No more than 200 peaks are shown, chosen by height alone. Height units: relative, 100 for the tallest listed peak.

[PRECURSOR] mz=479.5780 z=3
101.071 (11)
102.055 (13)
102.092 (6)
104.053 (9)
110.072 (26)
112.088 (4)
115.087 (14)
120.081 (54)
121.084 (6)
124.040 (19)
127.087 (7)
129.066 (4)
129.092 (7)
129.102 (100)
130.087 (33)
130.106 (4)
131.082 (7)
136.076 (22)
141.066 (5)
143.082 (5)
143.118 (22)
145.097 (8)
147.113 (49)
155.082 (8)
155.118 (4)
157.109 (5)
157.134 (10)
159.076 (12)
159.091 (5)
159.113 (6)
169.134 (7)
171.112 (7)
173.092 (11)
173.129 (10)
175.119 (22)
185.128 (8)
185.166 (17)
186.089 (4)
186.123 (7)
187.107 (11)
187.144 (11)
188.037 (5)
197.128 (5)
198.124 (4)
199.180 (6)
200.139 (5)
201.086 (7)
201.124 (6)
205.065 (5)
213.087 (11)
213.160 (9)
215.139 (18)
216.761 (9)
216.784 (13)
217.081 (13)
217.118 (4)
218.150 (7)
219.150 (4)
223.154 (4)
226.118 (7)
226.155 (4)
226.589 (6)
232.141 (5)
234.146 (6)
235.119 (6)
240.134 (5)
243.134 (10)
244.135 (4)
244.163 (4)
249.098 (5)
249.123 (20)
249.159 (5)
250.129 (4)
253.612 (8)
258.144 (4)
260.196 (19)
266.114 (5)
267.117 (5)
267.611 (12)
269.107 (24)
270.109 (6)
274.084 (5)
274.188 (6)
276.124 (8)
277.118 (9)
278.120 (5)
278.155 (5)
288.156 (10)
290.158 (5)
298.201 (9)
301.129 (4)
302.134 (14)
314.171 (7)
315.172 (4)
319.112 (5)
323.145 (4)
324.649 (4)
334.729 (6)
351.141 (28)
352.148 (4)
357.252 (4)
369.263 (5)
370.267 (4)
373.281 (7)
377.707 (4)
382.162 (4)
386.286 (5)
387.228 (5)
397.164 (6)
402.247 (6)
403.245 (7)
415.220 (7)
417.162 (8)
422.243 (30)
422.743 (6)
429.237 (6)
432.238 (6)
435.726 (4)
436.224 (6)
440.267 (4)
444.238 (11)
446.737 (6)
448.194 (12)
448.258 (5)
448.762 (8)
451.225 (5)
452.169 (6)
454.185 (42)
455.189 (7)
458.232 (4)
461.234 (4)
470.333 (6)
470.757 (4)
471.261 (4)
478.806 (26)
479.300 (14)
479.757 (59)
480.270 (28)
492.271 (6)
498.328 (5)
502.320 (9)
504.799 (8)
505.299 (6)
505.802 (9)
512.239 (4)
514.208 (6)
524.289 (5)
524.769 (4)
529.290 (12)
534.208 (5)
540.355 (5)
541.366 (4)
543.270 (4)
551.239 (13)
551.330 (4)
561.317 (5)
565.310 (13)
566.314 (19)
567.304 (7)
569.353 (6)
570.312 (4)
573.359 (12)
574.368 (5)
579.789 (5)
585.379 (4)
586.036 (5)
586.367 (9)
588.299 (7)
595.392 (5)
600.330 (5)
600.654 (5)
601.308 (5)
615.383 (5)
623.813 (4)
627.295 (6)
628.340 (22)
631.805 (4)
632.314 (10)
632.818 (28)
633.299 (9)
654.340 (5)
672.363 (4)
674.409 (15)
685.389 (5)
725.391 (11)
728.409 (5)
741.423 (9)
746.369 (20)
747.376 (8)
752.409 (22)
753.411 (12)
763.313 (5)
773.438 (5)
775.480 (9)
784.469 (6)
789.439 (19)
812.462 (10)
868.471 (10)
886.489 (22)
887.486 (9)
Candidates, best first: {"MHQGPPDTAEIIK": "near certain"}
Modified residues: none; Monoisotopic mass: 1435.7129 Da; Error: -0.5 ppm; Bond coverage: 11 of 12; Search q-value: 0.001
Labelled peaks: 129.102 -> y1-18 | 147.113 -> y1 | 454.185 -> b4 | 130.087 -> y1-17 | 110.072 -> Imm-H | 269.107 -> b2 | 886.489 -> y8 | 260.196 -> y2 | 789.439 -> y7 | 674.409 -> y6 | 302.134 -> internal TAE | 551.239 -> b5 | 102.055 -> Imm-E | 267.611 -> b5-17^2+ | 573.359 -> y5 | 187.144 -> y3^2+ | 101.071 -> Imm-Q | 868.471 -> y8-18 | 104.053 -> Imm-M | 887.486 -> y8 isotope | 502.320 -> y4 | 417.162 -> internal DTAE | 276.124 -> b5^2+ | 415.220 -> internal TAEI | 373.281 -> y3 | 314.171 -> internal AEI | 455.189 -> b4 isotope | 397.164 -> b3 | 627.295 -> internal PDTAEI | 270.109 -> b2 isotope | 492.271 -> y9^2+ | 763.313 -> b7 | 534.208 -> b5-17 | 267.117 -> b5-18^2+ | 324.649 -> b6^2+ | 130.106 -> y1-18 isotope | 382.162 -> b7^2+ | 323.145 -> internal HQG

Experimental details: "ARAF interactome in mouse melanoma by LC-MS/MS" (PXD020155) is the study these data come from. Sample origin: Mus musculus. Sample conditions: strain: NRAS-mutated mouse melanoma cells; material: cultured melanoma cells; medium: HAM F-12 with 10% fetal bovine serum; extract: anti-ARAF immunoprecipitation, on-bead tryptic digest. Digestion was done with trypsin. The mass spectrometer used was Q Exactive HF-X, with HCD as the fragmentation method.